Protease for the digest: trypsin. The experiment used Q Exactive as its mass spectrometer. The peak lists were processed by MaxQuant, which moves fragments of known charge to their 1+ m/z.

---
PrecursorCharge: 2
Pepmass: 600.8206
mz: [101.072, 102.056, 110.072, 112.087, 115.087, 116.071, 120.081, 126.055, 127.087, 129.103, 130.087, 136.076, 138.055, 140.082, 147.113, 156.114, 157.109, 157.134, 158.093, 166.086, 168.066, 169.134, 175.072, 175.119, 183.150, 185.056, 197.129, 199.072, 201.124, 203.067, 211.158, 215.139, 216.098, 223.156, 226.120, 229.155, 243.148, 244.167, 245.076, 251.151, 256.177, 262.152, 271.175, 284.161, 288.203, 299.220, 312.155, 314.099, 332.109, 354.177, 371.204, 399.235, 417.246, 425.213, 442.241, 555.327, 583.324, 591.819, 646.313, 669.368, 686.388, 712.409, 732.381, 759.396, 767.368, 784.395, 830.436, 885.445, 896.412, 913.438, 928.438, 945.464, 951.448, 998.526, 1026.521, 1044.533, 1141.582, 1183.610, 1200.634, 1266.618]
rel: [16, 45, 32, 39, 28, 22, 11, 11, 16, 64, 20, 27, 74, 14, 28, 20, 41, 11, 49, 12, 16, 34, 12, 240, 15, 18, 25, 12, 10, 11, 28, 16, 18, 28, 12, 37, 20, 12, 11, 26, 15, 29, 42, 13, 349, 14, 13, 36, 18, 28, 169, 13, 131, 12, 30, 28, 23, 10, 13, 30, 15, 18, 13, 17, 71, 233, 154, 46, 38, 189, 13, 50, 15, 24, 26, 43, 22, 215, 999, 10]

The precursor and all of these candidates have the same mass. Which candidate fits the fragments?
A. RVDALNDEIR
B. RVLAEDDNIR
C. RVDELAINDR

A
How many b and y ions does each candidate match? 16 for A, 7 for B and 8 for C.

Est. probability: 0.99
Fragment assignments:
175.119	y1
288.203	y2
417.246	y3
646.313	y5
759.396	y6
830.436	y7
945.464	y8
1044.533	y9
256.177	b2
371.204	b3
442.241	b4
555.327	b5
669.368	b6
784.395	b7
913.438	b8
1026.521	b9
157.109	y1-18
158.093	y1-17
271.175	y2-17
399.235	y3-18
928.438	y8-17
354.177	b3-17
425.213	b4-17
767.368	b7-17
896.412	b8-17
885.445	a8
998.526	a9
591.819	precursor-18(2+)
1200.634	precursor
245.076	int(DE)
102.056	imm(E)
112.087	imm(R-17)